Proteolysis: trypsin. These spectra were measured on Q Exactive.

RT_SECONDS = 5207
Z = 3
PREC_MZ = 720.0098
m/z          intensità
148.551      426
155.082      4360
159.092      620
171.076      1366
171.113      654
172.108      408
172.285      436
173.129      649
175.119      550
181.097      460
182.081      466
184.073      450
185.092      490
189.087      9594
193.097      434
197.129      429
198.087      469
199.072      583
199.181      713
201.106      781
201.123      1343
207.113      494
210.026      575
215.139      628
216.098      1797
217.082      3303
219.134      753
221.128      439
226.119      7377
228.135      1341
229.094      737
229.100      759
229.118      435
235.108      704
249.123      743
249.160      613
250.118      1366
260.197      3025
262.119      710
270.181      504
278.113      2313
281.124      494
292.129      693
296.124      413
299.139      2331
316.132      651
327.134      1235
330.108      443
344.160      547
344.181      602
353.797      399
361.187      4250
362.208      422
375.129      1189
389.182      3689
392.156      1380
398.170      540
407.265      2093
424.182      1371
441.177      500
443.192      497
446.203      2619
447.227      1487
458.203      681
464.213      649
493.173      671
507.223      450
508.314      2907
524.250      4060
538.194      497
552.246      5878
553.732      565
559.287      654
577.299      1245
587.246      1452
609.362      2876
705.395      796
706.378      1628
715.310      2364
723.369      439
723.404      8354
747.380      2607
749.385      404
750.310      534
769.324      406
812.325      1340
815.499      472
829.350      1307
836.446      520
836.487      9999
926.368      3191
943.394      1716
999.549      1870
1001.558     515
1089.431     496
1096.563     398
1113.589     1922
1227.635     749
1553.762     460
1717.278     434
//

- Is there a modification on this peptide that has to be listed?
  No.

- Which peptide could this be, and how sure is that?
  DTPGAYYYNNYLNTTFIK
Reliability: confident
Could also be: none

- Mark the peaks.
  260.20: y2, 407.27: y3, 508.31: y4, 609.36: y5, 723.40: y6, 362.21: y6++, 836.49: y7, 999.55: y8, 1113.59: y9, 1227.64: y10, 1553.76: y12, 217.08: b2, 705.40: y6-H2O, 706.38: y6-NH3, 1096.56: y9-NH3, 199.07: b2-H2O, 296.12: b3-H2O, 424.18: b5-H2O, 587.25: b6-H2O, 750.31: b7-H2O, 189.09: a2, 226.12: internal-PGA, 292.13: internal-GAY, 389.18: internal-PGAY, 392.16: internal-YNN, 398.17: internal-AYY, 441.18: internal-YYN, 464.21: internal-NTTF, 552.25: internal-PGAYY, 715.31: internal-PGAYYY

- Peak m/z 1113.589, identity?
  The ion at m/z 1113.589 is y9, corresponding to the last 9 residues (NYLNTTFIK), charge 1+.

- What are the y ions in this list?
  y2, y3, y4, y5, y6, y7, y8, y9, y10 and y12.

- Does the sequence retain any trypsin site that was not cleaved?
  Zero missed sites.

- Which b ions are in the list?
  b2.